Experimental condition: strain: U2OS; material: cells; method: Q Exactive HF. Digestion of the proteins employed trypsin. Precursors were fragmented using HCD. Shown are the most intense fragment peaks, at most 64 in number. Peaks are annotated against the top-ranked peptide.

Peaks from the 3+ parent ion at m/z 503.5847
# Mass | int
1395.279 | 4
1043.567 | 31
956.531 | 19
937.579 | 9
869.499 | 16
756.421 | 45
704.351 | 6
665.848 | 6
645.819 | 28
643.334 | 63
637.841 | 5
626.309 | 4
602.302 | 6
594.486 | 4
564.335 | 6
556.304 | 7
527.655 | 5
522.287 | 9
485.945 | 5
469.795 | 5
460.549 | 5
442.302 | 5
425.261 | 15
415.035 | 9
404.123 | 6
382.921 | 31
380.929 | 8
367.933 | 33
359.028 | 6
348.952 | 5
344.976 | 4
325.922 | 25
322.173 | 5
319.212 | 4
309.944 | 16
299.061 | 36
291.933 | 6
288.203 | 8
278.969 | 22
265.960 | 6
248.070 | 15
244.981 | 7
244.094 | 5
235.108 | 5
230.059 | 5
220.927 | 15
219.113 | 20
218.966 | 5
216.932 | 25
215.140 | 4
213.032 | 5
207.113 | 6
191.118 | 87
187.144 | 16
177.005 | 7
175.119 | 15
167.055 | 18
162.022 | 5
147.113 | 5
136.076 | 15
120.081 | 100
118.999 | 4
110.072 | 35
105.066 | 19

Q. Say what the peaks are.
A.
  110.072 imm H
  120.081 imm F
  175.119 y1
  191.118 a2
  207.113 int. FS-CO
  219.113 b2
  230.059 int. SC[+57.0215]-H2O
  235.108 int. FS
  248.070 int. SC[+57.0215]
  288.203 y2
  322.173 y5++
  425.261 y3
  522.287 y9++
  556.304 y4
  602.302 y10++
  626.309 y5-NH3
  643.334 y5
  645.819 y11++
  756.421 y6
  869.499 y7
  956.531 y8
  1043.567 y9

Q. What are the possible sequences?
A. AFSC[+57.0215]SSLLSMHLR - high

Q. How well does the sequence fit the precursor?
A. m/z calculated: 503.5831. Resulting error: +3.1 ppm.

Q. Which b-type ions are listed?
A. b2.

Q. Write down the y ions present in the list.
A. y1, y2, y3, y4, y5, y6, y7, y8, y9, y10 and y11.